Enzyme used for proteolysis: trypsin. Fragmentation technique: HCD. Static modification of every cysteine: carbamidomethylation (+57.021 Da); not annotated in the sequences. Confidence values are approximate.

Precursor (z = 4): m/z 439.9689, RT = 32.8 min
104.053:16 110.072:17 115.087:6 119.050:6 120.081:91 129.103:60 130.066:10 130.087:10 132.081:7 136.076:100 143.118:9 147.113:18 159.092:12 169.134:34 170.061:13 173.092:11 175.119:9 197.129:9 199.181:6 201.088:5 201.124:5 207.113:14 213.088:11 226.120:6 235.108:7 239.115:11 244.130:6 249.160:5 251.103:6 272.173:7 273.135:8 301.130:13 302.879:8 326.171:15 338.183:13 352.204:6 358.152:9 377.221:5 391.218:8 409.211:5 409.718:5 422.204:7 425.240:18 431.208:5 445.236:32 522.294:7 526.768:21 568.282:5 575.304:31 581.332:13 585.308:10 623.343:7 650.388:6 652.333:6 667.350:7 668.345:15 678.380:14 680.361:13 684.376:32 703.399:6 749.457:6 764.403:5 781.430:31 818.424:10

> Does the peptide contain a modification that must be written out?
Modifications to report: none.

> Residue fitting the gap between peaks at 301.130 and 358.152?
The gap equals 57.022 and corresponds to glycine (G), which has a residue mass of 57.021.

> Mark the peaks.
147.113 is y1 +K; 575.304 is y5; 703.399 is y6 +K; 352.204 is y6++; 818.424 is y7 +D; 409.718 is y7++; 445.236 is y8++ +A; 526.768 is y9++ +Y; 301.130 is b2 +NW; 358.152 is b3 +G; 129.103 is y1-H2O; 130.087 is y1-NH3; 273.135 is a2; 201.124 is int. LS; 207.113 is int. SF-CO; 235.108 is int. SF; 244.130 is int. DK; 120.081 is imm(F); 136.076 is imm(Y); 159.092 is imm(W)

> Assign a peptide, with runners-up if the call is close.
#1 NWGLSFYADKPETTK [near certain, 99%]